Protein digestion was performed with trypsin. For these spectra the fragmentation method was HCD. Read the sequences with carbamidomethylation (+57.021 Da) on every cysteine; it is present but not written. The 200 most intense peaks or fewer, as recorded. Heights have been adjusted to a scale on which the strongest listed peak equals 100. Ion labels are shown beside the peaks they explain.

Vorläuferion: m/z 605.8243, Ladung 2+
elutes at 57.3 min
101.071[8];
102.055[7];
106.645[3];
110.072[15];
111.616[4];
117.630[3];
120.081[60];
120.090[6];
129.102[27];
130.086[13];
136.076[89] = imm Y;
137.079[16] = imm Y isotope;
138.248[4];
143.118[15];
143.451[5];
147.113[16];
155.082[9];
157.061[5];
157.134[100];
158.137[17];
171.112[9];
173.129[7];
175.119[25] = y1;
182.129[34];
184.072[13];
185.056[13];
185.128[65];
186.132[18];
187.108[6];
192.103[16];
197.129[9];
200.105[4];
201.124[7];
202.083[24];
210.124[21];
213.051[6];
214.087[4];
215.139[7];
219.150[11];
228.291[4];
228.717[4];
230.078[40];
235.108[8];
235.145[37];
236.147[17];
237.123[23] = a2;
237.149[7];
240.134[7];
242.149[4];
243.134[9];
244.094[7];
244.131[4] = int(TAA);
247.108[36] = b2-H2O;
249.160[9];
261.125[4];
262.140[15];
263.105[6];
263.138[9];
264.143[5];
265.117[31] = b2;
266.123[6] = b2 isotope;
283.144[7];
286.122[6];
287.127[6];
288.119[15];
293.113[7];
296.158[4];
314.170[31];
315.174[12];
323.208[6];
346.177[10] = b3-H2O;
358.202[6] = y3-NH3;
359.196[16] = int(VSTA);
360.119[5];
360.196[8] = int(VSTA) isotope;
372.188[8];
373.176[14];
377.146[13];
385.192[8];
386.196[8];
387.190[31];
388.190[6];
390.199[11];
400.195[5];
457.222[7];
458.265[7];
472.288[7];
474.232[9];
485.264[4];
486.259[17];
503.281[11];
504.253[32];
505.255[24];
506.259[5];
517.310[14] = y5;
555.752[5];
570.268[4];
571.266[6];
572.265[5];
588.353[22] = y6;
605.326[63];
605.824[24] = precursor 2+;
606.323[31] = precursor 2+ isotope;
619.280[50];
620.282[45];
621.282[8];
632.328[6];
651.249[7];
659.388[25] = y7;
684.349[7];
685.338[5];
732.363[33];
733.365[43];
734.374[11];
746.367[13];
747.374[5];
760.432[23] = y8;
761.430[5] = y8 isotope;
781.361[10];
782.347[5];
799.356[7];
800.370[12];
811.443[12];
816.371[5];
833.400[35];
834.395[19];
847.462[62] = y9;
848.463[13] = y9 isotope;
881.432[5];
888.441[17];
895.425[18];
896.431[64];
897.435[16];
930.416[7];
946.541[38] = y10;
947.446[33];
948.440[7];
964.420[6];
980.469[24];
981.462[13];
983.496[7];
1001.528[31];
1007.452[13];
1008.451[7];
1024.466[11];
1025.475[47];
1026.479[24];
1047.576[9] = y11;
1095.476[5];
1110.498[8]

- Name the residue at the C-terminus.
  Arginine, R.

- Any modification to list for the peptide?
  Modifications to report: none.

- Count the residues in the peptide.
  12 residues long.

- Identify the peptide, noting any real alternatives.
  YTVSTAAAATVR
Estimated probability: 0.99
Other possibilities: n/a